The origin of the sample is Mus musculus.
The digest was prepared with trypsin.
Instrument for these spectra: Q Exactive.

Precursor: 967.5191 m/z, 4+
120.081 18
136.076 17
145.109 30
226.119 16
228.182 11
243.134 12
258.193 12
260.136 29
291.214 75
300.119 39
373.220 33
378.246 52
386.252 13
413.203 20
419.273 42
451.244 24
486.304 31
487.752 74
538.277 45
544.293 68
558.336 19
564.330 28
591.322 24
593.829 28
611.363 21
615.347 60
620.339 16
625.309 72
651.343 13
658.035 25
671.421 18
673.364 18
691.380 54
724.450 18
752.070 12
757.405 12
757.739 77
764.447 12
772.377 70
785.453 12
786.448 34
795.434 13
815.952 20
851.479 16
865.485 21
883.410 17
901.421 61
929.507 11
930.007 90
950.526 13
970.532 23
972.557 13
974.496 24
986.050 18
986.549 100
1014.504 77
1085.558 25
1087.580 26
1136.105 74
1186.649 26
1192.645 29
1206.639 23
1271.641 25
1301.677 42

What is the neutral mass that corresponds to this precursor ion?
3866.047 Da, i.e. (m/z − 1.00728) × 4.

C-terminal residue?
Lysine (K)

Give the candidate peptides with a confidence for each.
(+144.10)-C(+57.02)K(+144.10)NPGELVN(+0.98)GK(+144.10)VEIPSDLLVGSIIEFSC(+57.02)SK(+144.10) 99%

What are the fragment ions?
291.214	y1
378.246	y2
538.277	y3
625.309	y4
772.377	y5
901.421	y6
1014.504	y7
1271.641	y10
691.380	b3
974.496	b6
487.752	b6^2
1087.580	b7
544.293	b7^2
1186.649	b8
593.829	b8^2
1301.677	b9
651.343	b9^2
815.952	b11^2
865.485	b12^2
930.007	b13^2
620.339	b13^3
986.549	b14^2
658.035	b14^3
1136.105	b17^2
757.739	b17^3
1192.645	b18^2
795.434	b18^3
883.410	y6-18
673.364	b3-18
243.134	internal EL
300.119	internal PSD
413.203	internal IPSD
558.336	internal GK(+144.10)VE
120.081	immonium F
145.109	cleaved tag